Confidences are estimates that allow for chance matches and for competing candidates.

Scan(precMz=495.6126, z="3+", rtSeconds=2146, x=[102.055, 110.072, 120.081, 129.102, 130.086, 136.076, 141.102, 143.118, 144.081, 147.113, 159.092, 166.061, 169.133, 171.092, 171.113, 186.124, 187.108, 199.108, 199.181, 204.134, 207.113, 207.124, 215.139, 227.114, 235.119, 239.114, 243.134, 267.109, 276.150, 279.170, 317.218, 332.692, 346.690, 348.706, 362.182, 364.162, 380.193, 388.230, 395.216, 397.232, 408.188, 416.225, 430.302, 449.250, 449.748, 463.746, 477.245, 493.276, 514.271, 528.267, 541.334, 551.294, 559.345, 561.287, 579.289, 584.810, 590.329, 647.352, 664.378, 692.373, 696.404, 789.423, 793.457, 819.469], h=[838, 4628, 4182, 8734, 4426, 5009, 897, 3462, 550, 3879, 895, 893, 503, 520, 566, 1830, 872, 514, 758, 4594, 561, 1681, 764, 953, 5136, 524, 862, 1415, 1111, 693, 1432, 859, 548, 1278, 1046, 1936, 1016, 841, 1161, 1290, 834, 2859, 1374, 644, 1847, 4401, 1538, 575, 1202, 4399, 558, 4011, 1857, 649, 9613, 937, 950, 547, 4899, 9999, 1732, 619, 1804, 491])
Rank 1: SRTAYLPHELLGK [near certain]
PTMs: none
Calculated monoisotopic mass: 1483.8147 Da
Bond coverage: 9 of 12
Protein match: Small ribosomal subunit protein mS29 (Dap3, Q9ER88)
Organism: Mus musculus
Order taken from the database: S1-A4
Marked peaks: 102.055 immonium E | 110.072 immonium H | 129.102 y1-H2O | 130.086 y1-NH3 | 136.076 immonium Y | 143.118 int LG-CO | 147.113 y1 | 171.113 int LG | 186.124 y2-H2O | 187.108 y2-NH3 | 204.134 y2 | 207.124 int PH-CO | 215.139 int EL-CO | 227.114 b2-NH3 | 235.119 int PH | 239.114 int HE-CO | 243.134 int EL | 267.109 int HE | 317.218 y3 | 346.690 b6 2+ | 348.706 y6 2+ | 362.182 int HEL-H2O | 364.162 int PHE | 380.193 int HEL | 388.230 y7-H2O 2+ | 395.216 b7 2+ | 397.232 y7 2+ | 416.225 b4 | 430.302 y4 | 463.746 b8 2+ | 477.245 int LPHE | 493.276 int HELL | 528.267 b9 2+ | 541.334 y5-H2O | 551.294 a5 | 559.345 y5 | 579.289 b5 | 584.810 b10 2+ | 590.329 int PHELL | 647.352 int PHELLG | 664.378 a6 | 692.373 b6 | 696.404 y6 | 789.423 b7 | 793.457 y7

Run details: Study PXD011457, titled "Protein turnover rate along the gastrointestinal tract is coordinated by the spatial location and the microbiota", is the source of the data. The sample analysed here came from Mus musculus. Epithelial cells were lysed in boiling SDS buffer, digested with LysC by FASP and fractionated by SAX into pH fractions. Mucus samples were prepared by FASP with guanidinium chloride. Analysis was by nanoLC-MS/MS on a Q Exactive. Experimental condition: fraction: SAX fraction pH 3. Fragment ions were generated by HCD.